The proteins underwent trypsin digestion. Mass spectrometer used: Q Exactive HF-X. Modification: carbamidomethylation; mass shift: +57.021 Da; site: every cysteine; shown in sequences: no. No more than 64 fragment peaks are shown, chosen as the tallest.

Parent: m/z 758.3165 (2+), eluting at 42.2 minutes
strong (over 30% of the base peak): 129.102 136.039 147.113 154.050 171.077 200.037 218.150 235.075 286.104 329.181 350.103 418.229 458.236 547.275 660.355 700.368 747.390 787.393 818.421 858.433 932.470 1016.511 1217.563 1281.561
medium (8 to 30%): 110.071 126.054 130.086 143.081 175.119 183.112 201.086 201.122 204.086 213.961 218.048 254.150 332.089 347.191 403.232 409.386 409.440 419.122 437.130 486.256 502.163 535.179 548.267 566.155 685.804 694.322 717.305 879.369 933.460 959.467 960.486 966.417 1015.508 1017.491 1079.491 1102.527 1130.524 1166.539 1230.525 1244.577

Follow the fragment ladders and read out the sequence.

The precursor, m/z 758.3165 with charge state 2+, has neutral mass 1514.618 Da.

Here is the y series, read from the C-terminus and starting from water plus a proton (19.018):
y1 147.113: +128.095 = K
y2 218.150: +71.037 = A
y3 347.191: +129.041 = E
y4 418.229: +71.038 = A
y5 547.275: +129.046 = E
y6 660.355: +113.080 = L/I
y7 747.390: +87.035 = S
y8 818.421: +71.031 = A
y9 932.470: +114.049 = N
y10 1079.491: +147.021 = M(+15.99)
y11 1166.539: +87.048 = S
y12 1281.561: +115.022 = D
MH+ exceeds the last y ion by 234.06, corresponding to a gap that could be M(+15.99) + S

b fragments, read from the N-terminus, starting with one proton (1.007):
b2 235.075: +234.068 = a gap that could be M(+15.99) + S
b3 350.103: +115.028 = D
b4 437.130: +87.027 = S

The steps fix [gap 234.068]DSM[Oxidation]NASLEAEAK, where a mass stands for residues that they leave open. Mass does not tell L from I, so L stands for either.

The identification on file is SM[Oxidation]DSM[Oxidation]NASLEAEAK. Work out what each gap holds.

234.068: SM[Oxidation], 234.067 by calculation
The peptide's calculated mass is 1514.623 Da.

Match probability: 99%
Peaks accounted for:
- y1-H2O, 129.102
- y1-NH3, 130.086
- y1, 147.113
- b2-CH4SO, 171.077
- internal EA, 201.086
- y2-NH3, 201.122
- y2, 218.150
- b2, 235.075
- b3-CH4SO, 286.104
- y3-H2O, 329.181
- b3-H2O, 332.089
- y3, 347.191
- b3, 350.103
- y4, 418.229
- b4-H2O, 419.122
- b4, 437.130
- y5, 547.275
- b5-H2O, 566.155
- y6, 660.355
- y7, 747.390
- y8, 818.421
- y9, 932.470
- y10-CH4SO, 1015.508
- y10, 1079.491
- y11, 1166.539
- y12-CH4SO, 1217.563
- y12, 1281.561